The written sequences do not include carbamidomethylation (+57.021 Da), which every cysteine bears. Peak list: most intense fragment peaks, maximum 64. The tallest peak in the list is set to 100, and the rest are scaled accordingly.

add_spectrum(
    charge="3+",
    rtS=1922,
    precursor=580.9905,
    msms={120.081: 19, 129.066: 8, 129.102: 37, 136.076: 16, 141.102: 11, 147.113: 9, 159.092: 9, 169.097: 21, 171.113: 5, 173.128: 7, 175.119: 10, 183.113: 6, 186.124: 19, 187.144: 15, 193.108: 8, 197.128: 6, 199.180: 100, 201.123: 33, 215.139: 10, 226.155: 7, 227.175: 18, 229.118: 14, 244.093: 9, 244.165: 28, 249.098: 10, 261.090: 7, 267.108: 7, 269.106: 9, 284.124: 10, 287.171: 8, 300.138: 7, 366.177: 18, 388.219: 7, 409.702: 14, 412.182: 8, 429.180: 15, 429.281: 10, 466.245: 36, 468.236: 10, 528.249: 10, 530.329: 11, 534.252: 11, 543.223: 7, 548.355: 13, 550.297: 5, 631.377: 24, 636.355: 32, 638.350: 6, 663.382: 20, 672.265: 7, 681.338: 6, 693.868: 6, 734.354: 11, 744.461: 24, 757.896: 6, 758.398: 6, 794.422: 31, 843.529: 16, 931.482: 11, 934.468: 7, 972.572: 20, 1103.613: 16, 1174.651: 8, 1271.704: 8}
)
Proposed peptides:
1) LIGADPAMEVITTGKPK	near certain
Modified residues: none; Precursor mass error: +0.3 ppm; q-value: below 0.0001; Protein match: Fatty acid oxidation complex subunit alpha (fadB, B6EGU2); Precursor neutral mass: 1739.950 Da; Stretches of unproven order: G3-A4, G14-K15
Ions assigned: 129.102: y1-18; 147.113: y1; 199.180: a2; 226.155: y2-18; 227.175: b2; 244.093: int GAD; 244.165: y2; 284.124: int ADP; 287.171: int TGK; 300.138: int PAM; 388.219: int TTGK; 429.180: int PAME; 429.281: y4; 528.249: int PAMEV; 530.329: y5; 631.377: y6; 636.355: y12(2+); 638.350: b7; 693.868: y13(2+); 744.461: y7; 757.896: y15(2+); 758.398: y15(2+)+i; 843.529: y8; 972.572: y9; 1103.613: y10; 1174.651: y11; 1271.704: y12

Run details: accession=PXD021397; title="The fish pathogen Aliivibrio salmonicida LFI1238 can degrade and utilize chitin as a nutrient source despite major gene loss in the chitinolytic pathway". Biological source: Aliivibrio salmonicida LFI1238. The sample: strain: LFI1238; medium: minimal medium with 1% beta-chitin as sole carbon source; time: mid-exponential phase. Protein digestion was performed with trypsin. Acquisition details: instrument Q Exactive, fragmentation HCD.